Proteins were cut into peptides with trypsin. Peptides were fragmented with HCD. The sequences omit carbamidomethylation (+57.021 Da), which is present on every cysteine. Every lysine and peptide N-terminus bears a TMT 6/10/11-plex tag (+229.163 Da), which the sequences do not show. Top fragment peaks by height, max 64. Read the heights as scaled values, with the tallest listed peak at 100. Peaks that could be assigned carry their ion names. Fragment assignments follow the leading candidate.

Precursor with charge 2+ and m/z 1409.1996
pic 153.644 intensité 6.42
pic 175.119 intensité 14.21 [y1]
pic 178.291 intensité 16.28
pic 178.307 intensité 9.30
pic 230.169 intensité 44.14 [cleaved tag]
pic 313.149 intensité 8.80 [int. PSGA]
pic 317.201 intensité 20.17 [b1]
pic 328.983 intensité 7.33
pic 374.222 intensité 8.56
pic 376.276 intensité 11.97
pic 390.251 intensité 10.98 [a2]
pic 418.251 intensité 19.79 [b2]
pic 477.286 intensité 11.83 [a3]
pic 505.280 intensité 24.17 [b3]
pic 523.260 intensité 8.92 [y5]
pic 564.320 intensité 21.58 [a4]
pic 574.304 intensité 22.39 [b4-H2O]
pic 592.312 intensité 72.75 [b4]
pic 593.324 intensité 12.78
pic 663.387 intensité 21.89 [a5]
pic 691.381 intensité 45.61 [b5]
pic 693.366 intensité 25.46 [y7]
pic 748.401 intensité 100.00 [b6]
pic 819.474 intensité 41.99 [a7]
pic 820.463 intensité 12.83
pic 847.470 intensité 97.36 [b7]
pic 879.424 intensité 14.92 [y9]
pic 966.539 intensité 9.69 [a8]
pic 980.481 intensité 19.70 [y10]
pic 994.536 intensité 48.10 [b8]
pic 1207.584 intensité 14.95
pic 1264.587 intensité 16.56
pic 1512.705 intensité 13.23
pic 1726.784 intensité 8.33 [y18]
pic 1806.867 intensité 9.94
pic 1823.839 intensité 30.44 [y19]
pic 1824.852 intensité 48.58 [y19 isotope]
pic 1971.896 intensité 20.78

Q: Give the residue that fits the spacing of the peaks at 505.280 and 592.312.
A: The difference is 87.032, which corresponds to serine (S), residue mass 87.032.

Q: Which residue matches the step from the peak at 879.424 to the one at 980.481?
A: The interval measures 101.057 and matches threonine (T), residue mass 101.048.

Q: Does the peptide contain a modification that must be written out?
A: No, nothing to report.

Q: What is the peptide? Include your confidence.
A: STSSVGVFPSGATFGPETGEVAGSGFR
Certainty: 99%
Competing matches: none close

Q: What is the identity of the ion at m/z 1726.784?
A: m/z: 1726.784 | Ion: y18 | Description: the last 18 residues (SGATFGPETGEVAGSGFR), charge 1+